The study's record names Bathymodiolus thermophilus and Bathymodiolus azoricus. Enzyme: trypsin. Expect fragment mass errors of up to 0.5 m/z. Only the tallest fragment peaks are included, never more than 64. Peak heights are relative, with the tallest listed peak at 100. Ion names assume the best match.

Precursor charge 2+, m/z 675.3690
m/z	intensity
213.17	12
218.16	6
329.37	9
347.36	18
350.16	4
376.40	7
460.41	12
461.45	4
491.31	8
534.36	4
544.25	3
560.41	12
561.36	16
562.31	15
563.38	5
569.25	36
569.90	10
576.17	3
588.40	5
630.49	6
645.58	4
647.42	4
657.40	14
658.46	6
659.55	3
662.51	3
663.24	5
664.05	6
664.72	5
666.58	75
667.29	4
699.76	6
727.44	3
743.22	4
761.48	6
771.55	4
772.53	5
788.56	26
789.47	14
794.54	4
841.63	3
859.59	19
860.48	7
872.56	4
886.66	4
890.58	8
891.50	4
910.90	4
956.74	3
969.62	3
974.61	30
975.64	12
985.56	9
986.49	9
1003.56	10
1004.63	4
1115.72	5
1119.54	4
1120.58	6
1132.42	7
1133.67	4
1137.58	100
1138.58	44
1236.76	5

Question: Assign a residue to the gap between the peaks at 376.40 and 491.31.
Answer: They sit 114.91 apart, and that matches aspartate (D) (residue mass 115.03).

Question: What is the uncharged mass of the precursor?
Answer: In daltons, 1348.723, from (m/z − 1.00728) × 2.

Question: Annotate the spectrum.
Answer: y10 at 1137.58, p-H2O 2+ at 666.58, y10 13C at 1138.58, y10 2+ at 569.25, y9 at 974.61, y7 at 788.56, y8 at 859.59, y3 at 347.36, y5 at 561.36, b6-H2O or y6-H2O at 657.40, y4 at 460.41, y9 13C at 975.64, b2 at 213.17, y10-H2O 2+ at 560.41, b9 at 1003.56, b9-H2O at 985.56, y6-H2O 2+ or y3-H2O at 329.37, b8 at 890.58, b4 at 491.31, b3 at 376.40, y8 13C at 860.48, y2 at 218.16, y10-NH3 at 1120.58, a7 at 761.48, y11 at 1236.76, b7-NH3 at 772.53, b10-NH3 at 1115.72, b8-H2O at 872.56, b9 13C at 1004.63, a6 at 647.42, b8 13C at 891.50, y10-H2O at 1119.54, y4 13C at 461.45, a5 at 534.36, y8-H2O at 841.63

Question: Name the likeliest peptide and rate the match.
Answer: IVYDALNTIEAK
Estimated probability: 99%

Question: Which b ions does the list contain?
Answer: b2, b3, b4, b8 and b9.

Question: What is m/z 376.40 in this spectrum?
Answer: What appears at m/z 376.40 is b3, namely the first 3 residues (IVY), charge 1+.

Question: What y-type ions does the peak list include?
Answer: y2, y3, y4, y5, y7, y8, y9, y10 and y11.